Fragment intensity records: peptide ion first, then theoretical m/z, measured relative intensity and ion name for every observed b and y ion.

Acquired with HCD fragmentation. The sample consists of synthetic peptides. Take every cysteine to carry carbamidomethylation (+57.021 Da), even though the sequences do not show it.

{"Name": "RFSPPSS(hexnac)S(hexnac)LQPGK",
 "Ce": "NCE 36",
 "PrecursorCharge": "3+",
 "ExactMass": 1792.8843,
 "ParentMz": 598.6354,
 "mass_to_charge": [147.1128,204.1343,301.1870,336.6768,391.2088,429.2456,672.3464],
 "intensity": [11,17,100,1,6,1,1],
 "ann": ["y1","y2","y3","b6++","b3","y4","b6"]}

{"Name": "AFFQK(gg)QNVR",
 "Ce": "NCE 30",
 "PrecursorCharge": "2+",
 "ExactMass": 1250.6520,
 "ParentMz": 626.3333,
 "mass_to_charge": [175.1190,219.1128,274.1874,366.1812,379.7170,388.2303,443.7463,494.2398,516.2889,517.2805,590.8147,736.3777,758.4268,864.4363,886.4854,978.4792,1033.5537,1077.5476],
 "intensity": [27,48,11,12,6,27,15,3,64,83,19,5,100,2,78,1,80,3],
 "ann": ["y1","b2","y2","b3","y5++","y3","y6++","b4","y4","y7++","y8++","b5","y5","b6","y6","b7","y7","b8"]}

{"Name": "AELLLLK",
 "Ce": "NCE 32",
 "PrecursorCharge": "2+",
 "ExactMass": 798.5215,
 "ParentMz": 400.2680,
 "mass_to_charge": [147.1128,201.0870,260.1969,314.1711,373.2809,427.2551,486.3650,599.4490,728.4916],
 "intensity": [73,100,81,28,67,9,39,100,36],
 "ann": ["y1","b2","y2","b3","y3","b4","y4","y5","y6"]}

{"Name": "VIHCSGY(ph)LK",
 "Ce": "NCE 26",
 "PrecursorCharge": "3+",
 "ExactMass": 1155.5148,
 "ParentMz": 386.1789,
 "mass_to_charge": [147.1128,213.1598,260.1969,350.2187,404.1590,472.6884,503.2265,529.2305,560.2480,647.2800,654.3028,807.3107,944.3696],
 "intensity": [6,3,6,4,3,100,8,67,16,20,2,37,2],
 "ann": ["y1","b2","y2","b3","y6++","y7++","y3","y8++","y4","y5","b6","y6","y7"]}

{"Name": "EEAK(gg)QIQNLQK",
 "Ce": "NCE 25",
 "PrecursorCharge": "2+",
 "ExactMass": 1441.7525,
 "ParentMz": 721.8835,
 "mass_to_charge": [147.1128,259.0925,275.1714,388.2554,502.2984,557.3224,572.2675,592.8409,630.3569,700.3260,743.4410,813.4101,871.4996,941.4687,1113.6375,1168.5957,1296.6543],
 "intensity": [32,82,26,17,50,36,19,80,75,15,64,17,100,20,17,14,16],
 "ann": ["y1","b2","y2","y3","y4","y8++","b4","y9++","y5","b5","y6","b6","y7","b7","y8","b9","b10"]}

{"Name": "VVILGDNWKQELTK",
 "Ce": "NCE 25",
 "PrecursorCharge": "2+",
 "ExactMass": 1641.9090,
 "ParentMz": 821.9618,
 "mass_to_charge": [147.1128,199.1441,248.1605,312.2282,361.2445,425.3122,609.8093,618.3457,666.3513,722.8934,746.4407,748.9090,772.4276,932.5200,1046.5629,1153.6365,1161.5898,1218.6113,1282.6790,1331.6954,1395.7631,1444.7794,1496.8108],
 "intensity": [17,42,22,42,10,10,19,8,38,100,6,7,11,6,11,9,12,59,13,31,19,12,6],
 "ann": ["y1","b2","y2","b3","y3","b4","y10++","y5","y11++","y12++","y6","b13++","y13++","y7","y8","b10","y9","y10","b11","y11","b12","y12","b13"]}

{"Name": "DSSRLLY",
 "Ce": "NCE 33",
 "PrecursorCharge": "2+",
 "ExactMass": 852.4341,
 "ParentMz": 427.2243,
 "mass_to_charge": [182.0812,203.0663,223.6033,280.1454,295.1652,446.1994,559.2834,564.3504,651.3824,672.3675,738.4145],
 "intensity": [100,10,4,3,7,55,65,7,64,52,11],
 "ann": ["y1","b2","b4++","b5++","y2","b4","b5","y4","y5","b6","y6"]}

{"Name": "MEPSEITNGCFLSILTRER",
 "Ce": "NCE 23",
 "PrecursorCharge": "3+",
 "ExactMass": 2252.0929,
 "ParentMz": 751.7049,
 "mass_to_charge": [261.0904,733.3826,783.9065,840.4485,904.9698,948.4858,997.0122],
 "intensity": [46,4,19,12,8,8,100],
 "ann": ["b2","y12++","y13++","y14++","y15++","y16++","y17++"]}

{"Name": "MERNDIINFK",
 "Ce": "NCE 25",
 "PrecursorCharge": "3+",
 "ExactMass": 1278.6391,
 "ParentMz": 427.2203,
 "mass_to_charge": [147.1128,261.0904,261.1577,266.1208,294.1812,323.6343,380.1763,408.2242,417.1915,510.2853,521.3082,531.2344,574.8066,634.3923,646.2614,759.3454],
 "intensity": [8,3,4,1,18,44,2,30,1,23,82,3,100,8,58,17],
 "ann": ["y1","b2","y4++","b4++","y2","b5++","b6++","y3","b3","y8++","y4","b4","y9++","y5","b5","b6"]}